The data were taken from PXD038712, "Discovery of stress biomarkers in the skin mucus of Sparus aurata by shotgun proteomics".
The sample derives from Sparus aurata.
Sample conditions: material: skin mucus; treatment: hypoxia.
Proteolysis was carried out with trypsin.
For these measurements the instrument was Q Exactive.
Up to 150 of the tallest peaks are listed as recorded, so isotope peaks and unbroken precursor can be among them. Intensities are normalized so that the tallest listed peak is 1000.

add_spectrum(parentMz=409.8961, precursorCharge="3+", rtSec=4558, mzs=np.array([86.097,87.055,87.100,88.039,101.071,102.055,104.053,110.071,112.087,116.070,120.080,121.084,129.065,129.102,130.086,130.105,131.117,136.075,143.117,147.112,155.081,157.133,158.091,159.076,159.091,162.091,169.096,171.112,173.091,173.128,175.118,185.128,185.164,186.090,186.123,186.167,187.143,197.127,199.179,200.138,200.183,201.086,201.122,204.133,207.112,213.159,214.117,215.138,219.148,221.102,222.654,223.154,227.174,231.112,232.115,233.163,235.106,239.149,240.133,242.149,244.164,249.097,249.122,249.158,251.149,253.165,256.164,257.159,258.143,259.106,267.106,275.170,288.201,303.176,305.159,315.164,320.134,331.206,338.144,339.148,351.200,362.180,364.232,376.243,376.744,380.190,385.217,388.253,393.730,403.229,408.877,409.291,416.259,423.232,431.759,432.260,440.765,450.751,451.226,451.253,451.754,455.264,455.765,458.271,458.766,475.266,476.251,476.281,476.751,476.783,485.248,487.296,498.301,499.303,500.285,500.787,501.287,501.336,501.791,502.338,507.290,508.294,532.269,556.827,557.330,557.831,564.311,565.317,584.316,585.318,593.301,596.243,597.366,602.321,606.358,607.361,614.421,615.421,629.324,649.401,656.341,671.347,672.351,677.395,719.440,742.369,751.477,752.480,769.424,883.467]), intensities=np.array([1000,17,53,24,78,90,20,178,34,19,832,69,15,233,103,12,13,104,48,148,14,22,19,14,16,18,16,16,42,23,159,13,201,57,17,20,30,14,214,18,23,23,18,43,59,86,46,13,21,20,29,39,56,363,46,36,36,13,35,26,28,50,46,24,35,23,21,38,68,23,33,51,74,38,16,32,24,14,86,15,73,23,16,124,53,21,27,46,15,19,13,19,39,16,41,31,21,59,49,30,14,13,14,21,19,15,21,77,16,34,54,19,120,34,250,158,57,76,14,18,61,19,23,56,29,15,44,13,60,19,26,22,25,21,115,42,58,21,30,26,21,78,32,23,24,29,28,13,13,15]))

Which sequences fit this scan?
1. EFAEHILLQK | very strong

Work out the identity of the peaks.
86.097,imm(L/I)
87.100,imm(L/I) 13C
101.071,imm(Q)
102.055,a1
110.071,imm(H)
120.080,imm(F)
121.084,imm(F) 13C
129.102,y1-H2O
130.086,y1-NH3
130.105,y1-H2O 13C
147.112,y1
173.091,int(AE-CO)
199.179,int(IL-CO)
200.183,int(IL-CO) 13C
201.086,int(AE)
223.154,int(HI-CO)
227.174,int(IL)
242.149,int(LQ)
249.097,int(EH-H2O)
249.122,a2
251.149,int(HI)
257.159,y2-H2O
258.143,y2-NH3
259.106,b2-H2O
267.106,int(EH)
275.170,y2
320.134,int(AEH-H2O)
338.144,int(AEH)
339.148,int(AEH) 13C
362.180,int(EHI-H2O)
364.232,int(HIL)
376.243,y6(2+)
376.744,y6(2+) 13C
380.190,int(EHI)
388.253,y3
431.759,y7-H2O(2+)
432.260,y7-H2O(2+) 13C
440.765,y7(2+)
451.226,int(AEHI)
476.281,y8(2+)
476.783,y8(2+) 13C
501.336,y4
502.338,y4 13C
596.243,b5-H2O
614.421,y5
615.421,y5 13C
751.477,y6
752.480,y6 13C

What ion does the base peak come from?
The signal at m/z 86.097 is annotated imm(L/I): the immonium ion of leucine or isoleucine.